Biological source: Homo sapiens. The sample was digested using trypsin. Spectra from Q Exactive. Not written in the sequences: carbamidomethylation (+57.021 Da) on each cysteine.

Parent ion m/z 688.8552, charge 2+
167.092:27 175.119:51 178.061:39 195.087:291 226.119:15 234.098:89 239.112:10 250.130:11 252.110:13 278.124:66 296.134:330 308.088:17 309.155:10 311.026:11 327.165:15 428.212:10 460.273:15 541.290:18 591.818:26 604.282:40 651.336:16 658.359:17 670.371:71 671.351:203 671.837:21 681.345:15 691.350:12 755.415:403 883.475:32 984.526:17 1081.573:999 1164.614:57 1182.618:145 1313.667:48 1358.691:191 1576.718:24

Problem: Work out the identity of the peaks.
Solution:
175.119 → y1 +R
658.359 → y6
755.415 → y7 +P
883.475 → y8 +Q
984.526 → y9 +T
1081.573 → y10 +P
541.290 → y10^2+
1182.618 → y11 +T
591.818 → y11^2+
195.087 → b2 +GH
296.134 → b3 +T
1164.614 → y11-H2O
651.336 → y12-H2O^2+
278.124 → b3-H2O
604.282 → b6-H2O
167.092 → a2
226.119 → internal QP
239.112 → internal HT
309.155 → internal PTQ-H2O
327.165 → internal PTQ
428.212 → internal TPTQ

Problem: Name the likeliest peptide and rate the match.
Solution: GHTPTQPGALNQR
Certainty: 0.99

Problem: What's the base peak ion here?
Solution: The ion y10 gives the peak at m/z 1081.573; it corresponds to the last 10 residues (PTQPGALNQR), charge 1+.

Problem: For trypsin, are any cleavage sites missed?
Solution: It has none.